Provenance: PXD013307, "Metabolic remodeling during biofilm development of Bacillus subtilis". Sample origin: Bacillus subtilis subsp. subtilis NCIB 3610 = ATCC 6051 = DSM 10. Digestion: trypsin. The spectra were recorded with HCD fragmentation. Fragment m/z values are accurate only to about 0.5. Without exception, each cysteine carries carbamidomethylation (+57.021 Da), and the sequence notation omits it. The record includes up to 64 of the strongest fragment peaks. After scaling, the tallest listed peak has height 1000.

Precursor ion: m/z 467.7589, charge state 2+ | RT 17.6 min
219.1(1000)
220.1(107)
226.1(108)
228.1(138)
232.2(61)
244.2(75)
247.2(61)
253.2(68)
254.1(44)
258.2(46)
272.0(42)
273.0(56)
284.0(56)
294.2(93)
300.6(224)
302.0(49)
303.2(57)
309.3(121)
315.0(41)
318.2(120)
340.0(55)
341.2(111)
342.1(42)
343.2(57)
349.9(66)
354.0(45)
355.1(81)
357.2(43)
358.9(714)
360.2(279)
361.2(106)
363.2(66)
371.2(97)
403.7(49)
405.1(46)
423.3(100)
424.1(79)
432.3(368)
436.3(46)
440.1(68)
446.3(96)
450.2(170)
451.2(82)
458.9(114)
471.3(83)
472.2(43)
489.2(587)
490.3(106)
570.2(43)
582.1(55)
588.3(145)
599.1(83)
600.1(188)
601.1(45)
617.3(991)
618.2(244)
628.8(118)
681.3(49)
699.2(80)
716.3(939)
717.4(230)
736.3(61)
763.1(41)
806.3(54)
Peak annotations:
303.2 → y2
360.2 → y3
489.2 → y4
617.3 → y5
309.3 → y5^2+
716.3 → y6
358.9 → y6^2+
432.3 → y7^2+
219.1 → b2
318.2 → b3
446.3 → b4
343.2 → y3-NH3
471.3 → y4-H2O
458.9 → p-H2O^2+
490.3 → y4 iso1
618.2 → y5 iso1
717.4 → y6 iso1
Candidate sequences: {"AFVQEGRK": "99%"}
Modified residues: none; Elemental formula: C41H67N13O12; Mass error: +0.0 ppm; Intensity explained: 63%; Cleavages seen: 6 of 7; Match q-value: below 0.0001; Protein: Aliphatic sulfonates import ATP-binding protein SsuB (ssuB, P97027); Location: 11-18; Taxon: Bacillus subtilis